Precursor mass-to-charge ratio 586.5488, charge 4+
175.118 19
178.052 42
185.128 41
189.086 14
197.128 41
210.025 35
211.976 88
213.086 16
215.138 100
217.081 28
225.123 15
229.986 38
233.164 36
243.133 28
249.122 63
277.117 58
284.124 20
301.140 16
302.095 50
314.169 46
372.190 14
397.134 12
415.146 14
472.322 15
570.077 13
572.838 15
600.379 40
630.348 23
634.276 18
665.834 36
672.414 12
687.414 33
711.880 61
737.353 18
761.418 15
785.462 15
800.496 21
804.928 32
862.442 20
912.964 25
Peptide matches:
1. ELFETDSVYDSEKLAERIAK (0.99)
Modified residues: none
Calculated monoisotopic mass: 2342.1642 Da
Backbone bonds with an ion: 10 of 19
Stretches of unproven order: E1-L2, F3-E4, S11-K13, A15-K20
Marked peaks:
- y6, 687.414
- y7, 800.496
- y10++, 572.838
- y11++, 630.348
- y12++, 711.880
- y13++, 761.418
- y14++, 804.928
- y15++, 862.442
- y16++, 912.964
- b2, 243.133
- b2-H2O, 225.123
- b3-H2O, 372.190
- a2, 215.138
- int. LAE, 314.169

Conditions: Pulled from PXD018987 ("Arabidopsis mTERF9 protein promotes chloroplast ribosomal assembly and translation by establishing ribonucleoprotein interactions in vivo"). The biological source of the sample is Arabidopsis thaliana. Enzyme: trypsin. Tandem mass spectra were obtained on Q Exactive.